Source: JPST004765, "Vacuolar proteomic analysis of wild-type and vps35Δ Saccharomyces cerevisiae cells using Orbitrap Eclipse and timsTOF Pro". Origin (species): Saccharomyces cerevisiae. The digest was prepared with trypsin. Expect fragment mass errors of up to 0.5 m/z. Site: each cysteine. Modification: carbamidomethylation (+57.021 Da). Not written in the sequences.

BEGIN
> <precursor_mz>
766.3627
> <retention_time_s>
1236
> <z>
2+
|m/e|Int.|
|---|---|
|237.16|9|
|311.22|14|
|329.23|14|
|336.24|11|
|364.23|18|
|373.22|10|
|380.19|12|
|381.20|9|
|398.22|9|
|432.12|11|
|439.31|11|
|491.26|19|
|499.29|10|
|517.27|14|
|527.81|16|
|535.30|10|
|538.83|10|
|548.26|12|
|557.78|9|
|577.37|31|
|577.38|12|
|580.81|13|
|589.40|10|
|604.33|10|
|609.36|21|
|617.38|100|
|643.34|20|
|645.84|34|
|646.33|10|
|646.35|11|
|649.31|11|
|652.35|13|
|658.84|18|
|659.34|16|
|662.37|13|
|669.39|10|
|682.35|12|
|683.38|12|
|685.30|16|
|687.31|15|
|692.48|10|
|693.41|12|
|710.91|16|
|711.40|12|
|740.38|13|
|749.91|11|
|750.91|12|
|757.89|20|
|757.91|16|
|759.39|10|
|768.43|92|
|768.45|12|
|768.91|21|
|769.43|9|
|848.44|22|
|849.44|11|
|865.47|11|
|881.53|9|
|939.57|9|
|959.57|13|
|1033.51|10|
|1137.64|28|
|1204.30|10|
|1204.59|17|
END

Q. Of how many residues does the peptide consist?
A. Its length is 13 residues.

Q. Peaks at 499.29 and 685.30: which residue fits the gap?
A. The gap amounts to 186.01; the matching residue is tryptophan (W) at residue mass 186.08.

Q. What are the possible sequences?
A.
1) DLVGNWDDPRFPT (very high, 99%)

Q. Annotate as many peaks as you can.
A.
- y(3), 364.23
- y(5), 617.38
- y(8), 1033.51
- y(8)++, 517.27
- y(10), 1204.59
- y(11)++, 652.35
- b(5), 499.29
- b(6), 685.30

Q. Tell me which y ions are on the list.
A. y3, y5, y8, y10 and y11.